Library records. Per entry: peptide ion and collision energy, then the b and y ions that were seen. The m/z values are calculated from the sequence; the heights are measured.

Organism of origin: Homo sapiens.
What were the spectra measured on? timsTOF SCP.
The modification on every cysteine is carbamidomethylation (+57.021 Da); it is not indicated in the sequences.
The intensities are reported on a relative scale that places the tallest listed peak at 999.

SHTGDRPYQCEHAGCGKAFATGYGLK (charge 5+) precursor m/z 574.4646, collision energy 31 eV
225.0982 ... 660 b2
260.1969 ... 544 y2
317.2183 ... 892 y3
319.6790 ... 910 y6^2
326.1459 ... 616 b3
327.6513 ... 794 b6^2
355.1976 ... 999 y7^2
464.2504 ... 705 y9^2
480.2816 ... 410 y4
521.7387 ... 553 b9^2
528.2979 ... 428 y10^2
537.3031 ... 687 y5
601.7540 ... 847 b10^2
638.3508 ... 901 y6
654.2954 ... 526 b6
665.3347 ... 375 y13^2
666.2753 ... 294 b11^2
700.8532 ... 544 y14^2
709.3879 ... 722 y7
769.3826 ... 455 y15^2
856.4564 ... 758 y8
878.8494 ... 241 b15^2
914.4115 ... 330 b8
927.4935 ... 357 y9
1112.6099 ... 294 y11

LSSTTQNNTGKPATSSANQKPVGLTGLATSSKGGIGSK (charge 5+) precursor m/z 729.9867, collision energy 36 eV
234.1448 ... 757 y2
291.1663 ... 957 y3
404.2504 ... 999 y4
461.2536 ... 526 y10^2
461.2718 ... 789 y5
518.2933 ... 431 y6
553.3142 ... 652 y12^2
618.3093 ... 452 b6
646.3882 ... 116 y7
733.4203 ... 641 y8
788.3841 ... 694 b16^2
815.4622 ... 715 y18^2
921.5000 ... 358 y10
992.5371 ... 494 y11

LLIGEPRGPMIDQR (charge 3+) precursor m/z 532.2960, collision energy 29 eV
303.1775 ... 637 y2
397.2809 ... 222 b4
418.2045 ... 415 y3
532.7997 ... 117 b10^2
535.2822 ... 467 y9^2
589.3417 ... 631 b11^2
628.3142 ... 999 y11^2
684.8563 ... 584 y12^2
741.3983 ... 689 y13^2
759.3818 ... 275 y6
816.4033 ... 134 y7
1069.5571 ... 53 y9

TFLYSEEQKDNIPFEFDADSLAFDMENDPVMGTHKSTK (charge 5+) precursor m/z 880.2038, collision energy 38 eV
335.1925 ... 999 y3
362.2074 ... 546 b3
543.2922 ... 639 y10^2
600.3464 ... 627 y5
600.8057 ... 674 y11^2
657.8271 ... 581 y12^2
678.3093 ... 593 b11^2
701.3940 ... 534 y6
722.3484 ... 755 y13^2
734.8514 ... 941 b12^2
741.3454 ... 453 b6
758.4155 ... 558 y7
870.3880 ... 430 b7
918.9164 ... 697 y16^2
954.4349 ... 569 y17^2
1085.5771 ... 407 y10

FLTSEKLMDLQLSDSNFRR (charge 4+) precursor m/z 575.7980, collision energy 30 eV
340.1854 ... 528 y5^2
441.2148 ... 402 y7^2
478.2885 ... 509 y3
497.7569 ... 578 y8^2
592.3314 ... 195 y4
618.3282 ... 999 y10^2
675.8417 ... 371 y11^2
706.3770 ... 402 b6
741.3619 ... 289 y12^2
797.9039 ... 484 y13^2
881.4224 ... 57 y7
1065.5286 ... 145 b9
1122.5651 ... 245 y9